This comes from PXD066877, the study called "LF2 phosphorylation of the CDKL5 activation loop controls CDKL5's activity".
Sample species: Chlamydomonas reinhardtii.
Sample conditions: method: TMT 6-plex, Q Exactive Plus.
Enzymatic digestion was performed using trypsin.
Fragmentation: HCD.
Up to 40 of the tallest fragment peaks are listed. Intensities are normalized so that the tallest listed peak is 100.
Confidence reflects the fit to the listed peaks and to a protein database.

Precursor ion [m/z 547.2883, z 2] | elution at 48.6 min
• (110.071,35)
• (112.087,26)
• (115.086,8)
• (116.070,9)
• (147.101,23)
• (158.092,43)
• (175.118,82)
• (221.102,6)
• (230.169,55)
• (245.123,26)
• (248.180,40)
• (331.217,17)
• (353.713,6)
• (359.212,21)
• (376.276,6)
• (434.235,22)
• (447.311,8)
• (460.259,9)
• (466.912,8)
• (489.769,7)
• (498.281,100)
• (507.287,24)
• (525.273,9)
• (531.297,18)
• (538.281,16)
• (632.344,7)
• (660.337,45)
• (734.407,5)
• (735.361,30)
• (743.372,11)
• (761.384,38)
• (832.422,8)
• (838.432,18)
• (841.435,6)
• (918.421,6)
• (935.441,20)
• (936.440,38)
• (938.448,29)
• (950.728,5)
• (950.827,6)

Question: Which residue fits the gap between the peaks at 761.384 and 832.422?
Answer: The difference is 71.038, which corresponds to alanine (A), residue mass 71.037.

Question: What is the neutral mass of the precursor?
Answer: Taking the proton mass 1.00728 off the m/z and then multiplying by 2 gives 1092.562 Da.

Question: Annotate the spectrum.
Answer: {"y1": 175.118, "y4": 434.235, "y7": 735.361, "b1": 359.212, "b2": 460.259, "b3": 531.297, "b4": 660.337, "b5": 761.384, "b6": 832.422, "y1-NH3": 158.092, "y2-NH3": 245.123, "b5-H2O": 743.372, "a1": 331.217, "a4": 632.344, "precursor-H2O++": 538.281, "imm(R-NH3)": 112.087, "whole tag": 230.169}

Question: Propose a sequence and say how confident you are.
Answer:
* (tmt)-ETAETASR | 99%

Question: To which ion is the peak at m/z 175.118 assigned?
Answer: For m/z 175.118, the assignment is y1: the last residue (R), charge 1+.

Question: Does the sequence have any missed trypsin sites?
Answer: No missed sites.